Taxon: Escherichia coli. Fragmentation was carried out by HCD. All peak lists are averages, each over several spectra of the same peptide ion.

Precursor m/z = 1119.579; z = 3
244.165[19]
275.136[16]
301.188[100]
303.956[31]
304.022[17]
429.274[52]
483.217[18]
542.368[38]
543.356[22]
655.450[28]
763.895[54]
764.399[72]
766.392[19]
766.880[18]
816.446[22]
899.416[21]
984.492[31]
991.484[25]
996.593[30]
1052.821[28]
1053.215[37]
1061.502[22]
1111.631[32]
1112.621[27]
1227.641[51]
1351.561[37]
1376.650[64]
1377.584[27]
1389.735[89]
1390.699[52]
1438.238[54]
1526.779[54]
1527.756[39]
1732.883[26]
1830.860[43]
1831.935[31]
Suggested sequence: EAPGQPEPVRTVDALGNVHYDDNQVILKGPK, probability 90%
Modified residues: none | Calculated mass: 3355.7161 Da | Protein match: LPS-assembly protein LptD (lptD, P31554) | Stretches of unproven order: E1-Q5, P6-R10, T11-D13, A14-V18, Y20-D21, N23-V25, P30-K31
Peak annotations: {"244.165": "y2", "301.188": "y3", "429.274": "y4", "483.217": "b5", "542.368": "y5", "655.450": "y6", "763.895": "y13^2", "764.399": "y13^2 M+1", "984.492": "b19^2", "996.593": "y9", "1061.502": "b10", "1111.631": "y10", "1112.621": "y10 M+1", "1376.650": "b13", "1389.735": "y12", "1526.779": "y13", "1830.860": "b18"}